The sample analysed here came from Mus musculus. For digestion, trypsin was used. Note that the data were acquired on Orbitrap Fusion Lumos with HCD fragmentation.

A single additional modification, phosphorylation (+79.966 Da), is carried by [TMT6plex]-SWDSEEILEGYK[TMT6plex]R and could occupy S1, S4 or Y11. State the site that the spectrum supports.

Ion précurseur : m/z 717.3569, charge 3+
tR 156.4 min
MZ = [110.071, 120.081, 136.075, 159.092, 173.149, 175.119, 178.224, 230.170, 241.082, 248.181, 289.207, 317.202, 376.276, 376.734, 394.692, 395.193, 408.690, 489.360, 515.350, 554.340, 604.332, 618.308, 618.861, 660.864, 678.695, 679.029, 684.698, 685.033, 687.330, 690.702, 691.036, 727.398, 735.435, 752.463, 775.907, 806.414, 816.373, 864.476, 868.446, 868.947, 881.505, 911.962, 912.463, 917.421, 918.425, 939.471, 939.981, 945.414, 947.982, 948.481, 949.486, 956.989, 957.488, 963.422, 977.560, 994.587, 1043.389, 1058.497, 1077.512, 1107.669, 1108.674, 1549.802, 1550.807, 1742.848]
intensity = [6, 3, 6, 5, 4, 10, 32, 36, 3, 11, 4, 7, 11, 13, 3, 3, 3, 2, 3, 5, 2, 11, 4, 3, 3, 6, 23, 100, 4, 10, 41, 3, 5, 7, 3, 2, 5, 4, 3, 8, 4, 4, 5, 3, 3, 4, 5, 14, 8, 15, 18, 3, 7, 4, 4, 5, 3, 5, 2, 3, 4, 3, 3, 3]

Site = S4; peptide = [TMT6plex]-SWDS[Phospho]EEILEGYK[TMT6plex]R. Ion(s) b1+ at 317.202 and b3+ at 618.308: match for S4, no match for S1. Modification at S4 explains y4++ at 376.734, y7++ at 554.340 and y4+ at 752.463; modification at Y11 does not.

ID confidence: secure
Fragment annotation: 136.075 (Y immonium) | 159.092 (W immonium) | 175.119 (y1+) | 230.170 (tag ion) | 289.207 (a1+) | 317.202 (b1+) | 376.734 (y4++) | 515.350 (y2-NH3+) | 554.340 (y7++) | 618.308 (b3+) | 618.861 (y8++) | 684.698 (parent-H3PO4+++) | 687.330 (b4-H3PO4+) | 735.435 (y4-NH3+) | 752.463 (y4+) | 816.373 (b5-H3PO4+) | 864.476 (y5-NH3+) | 868.446 (y12-H3PO4++) | 881.505 (y5+) | 945.414 (b6-H3PO4+) | 977.560 (y6-NH3+) | 994.587 (y6+) | 1043.389 (b6+) | 1058.497 (b7-H3PO4+) | 1107.669 (y7+) | 1108.674 (y7+ M+1) | 1549.802 (y11-H3PO4+) | 1550.807 (y11-H3PO4+ M+1)